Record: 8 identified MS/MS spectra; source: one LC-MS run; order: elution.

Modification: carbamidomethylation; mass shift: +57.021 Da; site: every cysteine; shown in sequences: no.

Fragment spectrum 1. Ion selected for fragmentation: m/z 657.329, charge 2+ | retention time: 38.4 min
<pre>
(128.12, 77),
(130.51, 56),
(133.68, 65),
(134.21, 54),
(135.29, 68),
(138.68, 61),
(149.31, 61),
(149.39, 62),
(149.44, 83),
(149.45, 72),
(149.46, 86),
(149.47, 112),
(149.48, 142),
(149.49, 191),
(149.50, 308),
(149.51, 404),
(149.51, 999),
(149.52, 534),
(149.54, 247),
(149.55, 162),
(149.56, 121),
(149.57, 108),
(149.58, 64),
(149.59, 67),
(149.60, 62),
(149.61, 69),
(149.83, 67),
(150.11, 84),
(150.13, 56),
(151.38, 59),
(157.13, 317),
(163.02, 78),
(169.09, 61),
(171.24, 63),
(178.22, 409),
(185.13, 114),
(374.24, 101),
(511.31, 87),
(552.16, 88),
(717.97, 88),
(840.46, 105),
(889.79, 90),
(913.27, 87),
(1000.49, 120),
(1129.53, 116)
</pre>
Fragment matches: 374.24: y3 +INK | 511.31: y4 +H | 840.46: y7 +SEL | 1000.49: y8 +C | 1129.53: y9 +E | 185.13: b2 +AI | 157.13: a2
Rank 1: AIECSELHINK (fairly high, 90%)
Modified residues: only the fixed ones

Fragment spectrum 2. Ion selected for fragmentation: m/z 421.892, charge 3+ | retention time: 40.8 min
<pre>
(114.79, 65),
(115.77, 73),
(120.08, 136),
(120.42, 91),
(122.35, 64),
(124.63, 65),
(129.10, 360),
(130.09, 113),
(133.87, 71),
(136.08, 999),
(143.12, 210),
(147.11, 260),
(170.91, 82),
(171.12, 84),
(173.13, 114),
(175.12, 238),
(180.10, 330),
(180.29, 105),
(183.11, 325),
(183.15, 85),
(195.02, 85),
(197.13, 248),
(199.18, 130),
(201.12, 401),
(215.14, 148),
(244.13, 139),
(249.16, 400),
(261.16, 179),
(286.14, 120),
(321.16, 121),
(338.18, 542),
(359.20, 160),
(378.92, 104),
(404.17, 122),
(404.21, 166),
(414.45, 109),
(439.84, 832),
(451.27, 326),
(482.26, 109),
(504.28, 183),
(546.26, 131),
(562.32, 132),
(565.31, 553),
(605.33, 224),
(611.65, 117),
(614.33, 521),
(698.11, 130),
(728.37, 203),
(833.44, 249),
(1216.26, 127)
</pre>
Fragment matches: 147.11: y1 +K | 261.16: y2 +N | 504.28: y4 +DK | 605.33: y5 +T | 833.44: y7 +DI | 546.26: b5 | 129.10: y1-H2O | 130.09: y1-NH3 | 244.13: y2-NH3 | 197.13: b2-CH4SO | 482.26: b5-CH4SO
Rank 1: IM[+15.9949]GLDITDKNK (fairly high, 90%)
Modified residues: oxidation on M2

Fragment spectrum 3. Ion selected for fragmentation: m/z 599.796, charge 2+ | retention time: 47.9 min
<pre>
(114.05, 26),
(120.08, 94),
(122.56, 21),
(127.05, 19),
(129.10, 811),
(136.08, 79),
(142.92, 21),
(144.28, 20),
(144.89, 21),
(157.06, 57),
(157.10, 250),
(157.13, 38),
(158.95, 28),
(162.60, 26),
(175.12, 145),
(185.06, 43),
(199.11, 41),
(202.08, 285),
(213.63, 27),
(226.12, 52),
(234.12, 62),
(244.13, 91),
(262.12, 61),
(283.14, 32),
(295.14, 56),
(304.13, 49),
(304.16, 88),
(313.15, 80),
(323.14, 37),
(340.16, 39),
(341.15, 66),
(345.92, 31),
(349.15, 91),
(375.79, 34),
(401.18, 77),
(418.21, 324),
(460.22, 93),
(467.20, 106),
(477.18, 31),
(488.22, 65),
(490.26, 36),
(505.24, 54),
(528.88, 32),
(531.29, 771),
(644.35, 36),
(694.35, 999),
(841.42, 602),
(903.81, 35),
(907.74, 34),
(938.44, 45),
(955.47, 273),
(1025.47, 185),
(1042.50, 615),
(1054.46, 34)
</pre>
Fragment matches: 175.12: y1 +R | 304.16: y2 +E | 418.21: y3 +N | 531.29: y4 +I | 694.35: y5 +Y | 841.42: y6 +F | 955.47: y7 +N | 1042.50: y8 +S | 157.10: b2 +GV | 244.13: b3 +S | 505.24: b5 +NF | 401.18: y3-NH3 | 938.44: y7-NH3 | 1025.47: y8-NH3 | 226.12: b3-H2O | 340.16: b4-H2O | 341.15: b4-NH3 | 488.22: b5-NH3 | 129.10: a2 | 202.08: SN internal | 234.12: NF-CO internal | 262.12: NF internal | 349.15: SNF internal | 120.08: Imm-F | 136.08: Imm-Y
Rank 1: GVSNFYINER (high, 99%)
Modified residues: none

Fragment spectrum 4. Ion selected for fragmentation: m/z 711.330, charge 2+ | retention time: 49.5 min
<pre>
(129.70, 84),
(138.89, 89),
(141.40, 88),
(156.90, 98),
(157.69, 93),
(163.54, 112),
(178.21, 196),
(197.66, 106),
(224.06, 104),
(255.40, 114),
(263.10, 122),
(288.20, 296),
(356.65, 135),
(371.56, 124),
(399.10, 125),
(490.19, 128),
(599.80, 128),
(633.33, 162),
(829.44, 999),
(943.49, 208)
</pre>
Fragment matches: 288.20: y2 +IR | 633.33: y5 +TED | 829.44: y7 +PV | 943.49: y8 +N | 263.10: b2 +FD
Rank 1: FDDTNPVTEDIR (fairly high, 90%)
Modified residues: none

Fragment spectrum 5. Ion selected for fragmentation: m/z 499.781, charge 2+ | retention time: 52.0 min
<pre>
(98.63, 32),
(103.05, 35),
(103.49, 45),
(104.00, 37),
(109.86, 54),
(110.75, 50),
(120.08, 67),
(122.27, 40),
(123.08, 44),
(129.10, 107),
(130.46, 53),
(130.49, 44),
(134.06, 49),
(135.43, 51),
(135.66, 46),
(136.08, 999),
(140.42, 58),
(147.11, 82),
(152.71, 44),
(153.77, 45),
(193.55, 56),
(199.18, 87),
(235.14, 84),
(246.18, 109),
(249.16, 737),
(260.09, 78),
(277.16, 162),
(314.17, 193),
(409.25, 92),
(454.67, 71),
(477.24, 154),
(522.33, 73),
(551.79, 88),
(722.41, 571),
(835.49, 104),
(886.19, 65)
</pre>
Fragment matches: 147.11: y1 +K | 246.18: y2 +V | 409.25: y3 +Y | 522.33: y4 +I | 722.41: y6 +AE | 835.49: y7 +L | 277.16: b2 +YL | 477.24: b4 +AE | 129.10: y1-H2O | 249.16: a2 | 314.17: LAE internal | 136.08: Imm-Y
Rank 1: YLAEIYVK (high, 99%)
Modified residues: none

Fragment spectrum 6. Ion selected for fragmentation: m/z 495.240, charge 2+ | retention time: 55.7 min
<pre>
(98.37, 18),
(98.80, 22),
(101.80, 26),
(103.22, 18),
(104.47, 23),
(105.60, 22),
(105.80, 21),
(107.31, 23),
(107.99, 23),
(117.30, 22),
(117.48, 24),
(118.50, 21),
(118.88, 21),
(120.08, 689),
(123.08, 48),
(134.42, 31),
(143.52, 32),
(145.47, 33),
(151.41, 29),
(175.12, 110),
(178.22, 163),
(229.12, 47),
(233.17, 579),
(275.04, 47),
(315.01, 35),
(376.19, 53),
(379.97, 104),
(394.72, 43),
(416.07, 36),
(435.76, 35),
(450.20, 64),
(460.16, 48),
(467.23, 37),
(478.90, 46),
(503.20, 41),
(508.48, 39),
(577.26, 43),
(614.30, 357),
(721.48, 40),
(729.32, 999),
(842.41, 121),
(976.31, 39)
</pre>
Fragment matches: 175.12: y1 +R | 467.23: y3 +YE | 614.30: y4 +F | 729.32: y5 +D | 842.41: y6 +I | 376.19: b3 +FID | 450.20: y3-NH3 | 233.17: a2 | 229.12: ID internal | 120.08: Imm-F
Rank 1: FIDFYER (high, 99%)
Modified residues: none

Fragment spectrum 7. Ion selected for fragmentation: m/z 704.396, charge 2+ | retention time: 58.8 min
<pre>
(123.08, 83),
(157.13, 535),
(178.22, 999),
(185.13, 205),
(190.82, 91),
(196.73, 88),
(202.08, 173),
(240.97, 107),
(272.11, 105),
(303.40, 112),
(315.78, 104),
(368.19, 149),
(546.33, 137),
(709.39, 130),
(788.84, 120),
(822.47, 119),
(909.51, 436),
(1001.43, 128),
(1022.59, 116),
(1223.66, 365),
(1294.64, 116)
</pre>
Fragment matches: 546.33: y5 | 709.39: y6 +Y | 822.47: y7 +L | 909.51: y8 +S | 1022.59: y9 +L | 1223.66: y11 +SN | 185.13: b2 +AI | 368.19: b4-H2O | 157.13: a2 | 202.08: SN internal
Rank 1: AISNLSLYTANIK (high, 99%)
Modified residues: none

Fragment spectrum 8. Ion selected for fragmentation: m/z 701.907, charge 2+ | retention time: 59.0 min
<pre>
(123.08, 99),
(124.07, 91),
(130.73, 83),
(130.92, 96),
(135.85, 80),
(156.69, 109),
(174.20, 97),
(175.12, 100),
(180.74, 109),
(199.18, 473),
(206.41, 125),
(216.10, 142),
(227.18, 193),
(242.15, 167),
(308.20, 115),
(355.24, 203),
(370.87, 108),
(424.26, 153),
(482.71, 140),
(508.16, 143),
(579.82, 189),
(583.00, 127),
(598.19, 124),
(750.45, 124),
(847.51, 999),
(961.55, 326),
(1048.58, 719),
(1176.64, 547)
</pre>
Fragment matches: 175.12: y1 +R | 750.45: y6 | 847.51: y7 +P | 424.26: y7(2+) | 961.55: y8 +N | 1048.58: y9 +S | 1176.64: y10 +Q | 227.18: b2 +II | 355.24: b3 +Q | 579.82: y10-H2O(2+) | 199.18: a2 | 216.10: QS internal | 242.15: IQ internal
Rank 1: IIQSNPSLYVLR (high, 99%)
Modified residues: none

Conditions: The sample was prepared from Plasmodium berghei ANKA. The study examines how the cGMP-dependent protein kinase PKG controls calcium signals in malaria parasites through its partner protein ICM1. Phosphoproteomic analysis in Plasmodium berghei gametocytes maps a densely phosphorylated ICM1 region whose phosphorylation depends on PKG activity. Proteins separated by SDS-PAGE, 180-220 kDa band excised, in-gel trypsin digestion, TiO2 then Fe-NTA phosphopeptide enrichment; nanoLC C18 90 min gradient, Orbitrap Fusion Lumos DDA with HCD. The sample: strain: ANKA. Proteins were digested with trypsin. MS/MS acquired on Orbitrap Fusion Lumos.